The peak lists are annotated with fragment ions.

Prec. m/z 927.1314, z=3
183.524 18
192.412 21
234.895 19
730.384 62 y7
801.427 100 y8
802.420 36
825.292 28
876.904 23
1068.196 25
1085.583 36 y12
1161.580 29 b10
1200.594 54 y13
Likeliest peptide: VVELDEVYDVFATVDGGGIAGQADAIR 60%
Precursor neutral mass: 2778.372 Da

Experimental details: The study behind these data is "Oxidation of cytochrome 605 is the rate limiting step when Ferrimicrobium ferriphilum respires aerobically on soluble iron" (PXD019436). Species: Ferrimicrobium acidiphilum DSM 19497. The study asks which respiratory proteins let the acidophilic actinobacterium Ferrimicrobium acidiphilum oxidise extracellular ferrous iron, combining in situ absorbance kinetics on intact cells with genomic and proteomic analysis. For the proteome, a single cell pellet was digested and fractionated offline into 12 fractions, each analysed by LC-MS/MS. Sample conditions: strain: DSM 19497; material: cells. Protein cleavage by trypsin. Instrument used: Orbitrap Fusion. Fragmentation used: HCD.